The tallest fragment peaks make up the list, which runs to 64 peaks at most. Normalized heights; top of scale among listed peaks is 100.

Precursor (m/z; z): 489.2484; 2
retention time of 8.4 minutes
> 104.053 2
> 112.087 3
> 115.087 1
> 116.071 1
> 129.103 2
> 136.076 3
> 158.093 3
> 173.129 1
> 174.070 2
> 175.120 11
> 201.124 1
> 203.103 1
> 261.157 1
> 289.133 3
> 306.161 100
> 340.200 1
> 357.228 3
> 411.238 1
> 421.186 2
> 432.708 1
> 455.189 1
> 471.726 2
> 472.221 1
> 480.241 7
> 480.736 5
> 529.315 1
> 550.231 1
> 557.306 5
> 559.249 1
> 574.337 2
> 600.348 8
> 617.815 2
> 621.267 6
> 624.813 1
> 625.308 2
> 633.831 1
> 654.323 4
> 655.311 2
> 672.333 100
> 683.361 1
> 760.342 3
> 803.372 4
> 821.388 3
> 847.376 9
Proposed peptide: LSRAEDMR (99%)
Modifications: none
Elemental formula: C38H68N14O14S
Calculated mass: 976.4760 Da
Matched intensity: 88%
From protein: Carbamoyl phosphate synthase large chain (carB, A0A1M6BTE4)
Residues the ladder does not order: none
Ion assignments: 104.053 [imm. M], 112.087 [imm. R-NH3], 158.093 [y1-NH3], 173.129 [a2], 175.120 [y1], 201.124 [b2], 289.133 [y2-NH3], 306.161 [y2], 340.200 [b3-NH3], 357.228 [b3], 411.238 [b4-NH3], 421.186 [y3], 432.708 [y7 2+], 480.241 [parent-H2O 2+], 480.736 [parent-NH3 2+], 550.231 [y4], 557.306 [b5], 621.267 [y5], 654.323 [b6-H2O], 655.311 [b6-NH3], 672.333 [b6], 760.342 [y6-NH3], 803.372 [b7], 847.376 [y7-NH3]

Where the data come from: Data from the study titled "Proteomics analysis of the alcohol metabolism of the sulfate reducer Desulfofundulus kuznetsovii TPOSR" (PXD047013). Sample from Desulfofundulus sp. TPOSR. Recorded for this sample: strain: TPOSR (DSM 110707); genome: GCF_011393055.1; material: cells; treatment: lactate (20 mM) as electron donor; time: mid-exponential phase. Proteolysis was carried out with trypsin. MS2 spectra: HCD, acquired on Orbitrap Exploris 480.